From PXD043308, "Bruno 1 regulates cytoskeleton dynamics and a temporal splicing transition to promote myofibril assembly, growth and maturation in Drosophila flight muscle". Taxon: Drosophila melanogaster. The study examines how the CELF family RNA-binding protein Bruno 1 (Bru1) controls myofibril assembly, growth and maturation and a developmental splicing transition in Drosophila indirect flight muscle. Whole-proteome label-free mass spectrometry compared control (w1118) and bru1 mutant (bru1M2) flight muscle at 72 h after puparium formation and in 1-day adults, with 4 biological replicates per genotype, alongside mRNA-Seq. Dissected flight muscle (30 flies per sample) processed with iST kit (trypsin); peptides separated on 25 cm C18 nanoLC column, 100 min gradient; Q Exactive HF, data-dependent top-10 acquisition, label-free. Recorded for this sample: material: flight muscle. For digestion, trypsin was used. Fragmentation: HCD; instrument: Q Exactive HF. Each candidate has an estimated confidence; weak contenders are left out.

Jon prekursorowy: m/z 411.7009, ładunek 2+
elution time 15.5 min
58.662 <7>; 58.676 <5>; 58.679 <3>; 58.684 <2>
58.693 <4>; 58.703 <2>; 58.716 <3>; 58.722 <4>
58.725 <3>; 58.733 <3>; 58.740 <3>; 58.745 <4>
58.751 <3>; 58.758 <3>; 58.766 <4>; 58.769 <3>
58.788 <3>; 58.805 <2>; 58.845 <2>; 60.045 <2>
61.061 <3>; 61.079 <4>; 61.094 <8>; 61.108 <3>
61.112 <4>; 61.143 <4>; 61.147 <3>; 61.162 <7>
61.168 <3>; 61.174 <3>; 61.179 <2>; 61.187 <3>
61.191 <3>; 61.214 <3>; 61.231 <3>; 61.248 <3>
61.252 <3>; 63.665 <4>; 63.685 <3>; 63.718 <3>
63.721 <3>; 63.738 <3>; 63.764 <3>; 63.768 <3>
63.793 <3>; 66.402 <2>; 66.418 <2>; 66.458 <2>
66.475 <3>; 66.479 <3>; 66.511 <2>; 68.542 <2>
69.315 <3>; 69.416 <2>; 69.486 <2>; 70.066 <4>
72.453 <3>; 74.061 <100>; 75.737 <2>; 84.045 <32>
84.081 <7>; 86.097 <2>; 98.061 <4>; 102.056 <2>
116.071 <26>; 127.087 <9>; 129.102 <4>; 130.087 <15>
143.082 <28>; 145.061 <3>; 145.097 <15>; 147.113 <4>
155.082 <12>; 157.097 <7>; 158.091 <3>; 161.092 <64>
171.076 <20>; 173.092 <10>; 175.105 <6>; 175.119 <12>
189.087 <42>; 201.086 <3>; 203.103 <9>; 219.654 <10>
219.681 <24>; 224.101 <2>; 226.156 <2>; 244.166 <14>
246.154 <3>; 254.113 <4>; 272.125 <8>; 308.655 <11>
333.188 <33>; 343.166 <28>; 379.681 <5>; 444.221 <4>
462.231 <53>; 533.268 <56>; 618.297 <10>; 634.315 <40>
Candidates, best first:
1) TSTAESAR (secure)
PTMs: none
Molecular formula: C31H55N11O15
Share of listed intensity explained: 56%
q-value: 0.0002
Measured neutral mass: 821.387 Da
Residues the ladder does not order: T1-S2
Peak annotations:
* 74.061 = a1
* 161.092 = a2
* 533.268 = y5
* 462.231 = y4
* 189.087 = b2
* 634.315 = y6
* 333.188 = y3
* 84.045 = immonium E-H2O
* 171.076 = b2-H2O
* 145.097 = TA-CO internal
* 175.119 = y1
* 155.082 = TA-H2O internal
* 308.655 = y6-H2O(2+)
* 173.092 = TA internal
* 272.125 = b3-H2O
* 444.221 = y4-H2O
* 246.154 = y2
* 201.086 = AE internal
* 158.091 = y1-NH3
* 60.045 = immonium S
* 102.056 = immonium E